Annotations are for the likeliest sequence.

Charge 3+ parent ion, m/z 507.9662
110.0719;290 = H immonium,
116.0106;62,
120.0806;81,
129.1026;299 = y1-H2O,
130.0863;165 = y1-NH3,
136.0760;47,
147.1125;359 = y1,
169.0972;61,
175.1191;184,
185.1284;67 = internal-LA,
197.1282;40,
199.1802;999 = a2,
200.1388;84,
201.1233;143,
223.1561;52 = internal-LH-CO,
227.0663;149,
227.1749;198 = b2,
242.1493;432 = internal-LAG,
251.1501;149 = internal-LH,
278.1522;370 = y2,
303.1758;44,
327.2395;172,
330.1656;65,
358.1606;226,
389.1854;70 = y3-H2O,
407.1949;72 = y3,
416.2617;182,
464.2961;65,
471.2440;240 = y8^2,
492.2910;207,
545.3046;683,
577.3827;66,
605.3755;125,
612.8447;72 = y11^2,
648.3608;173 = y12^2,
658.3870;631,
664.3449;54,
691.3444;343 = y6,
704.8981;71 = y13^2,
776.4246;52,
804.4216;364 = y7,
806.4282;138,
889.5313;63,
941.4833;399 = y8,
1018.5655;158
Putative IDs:
1. ILAGLLHIGNIEMK: 99%
Elemental formula: C69H120N18O18S | Monoisotopic mass: 1520.8749 Da | Precursor mass error: +1.2 ppm | Explained intensity: 58% | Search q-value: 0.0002 | Protein match: Myosin-4 (MYO4, P32492) | Residues: 336-349 | Organism: Saccharomyces cerevisiae | Precursor neutral mass: 1520.877 Da | Stretches of unproven order: G4-L6, G9-I11

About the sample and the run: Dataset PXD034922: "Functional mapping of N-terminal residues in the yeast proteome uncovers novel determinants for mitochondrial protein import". The specimen is from Saccharomyces cerevisiae. The sample: strain: BY4741; material: cells; genotype: ARD1-protein A tagged; treatment: bait Ard1p (NatA); extract: IgG affinity purification of translating ribosomes (sel-TRAP). The protease here was trypsin. The fragmentation method was HCD, and the measurements were made on Q Exactive.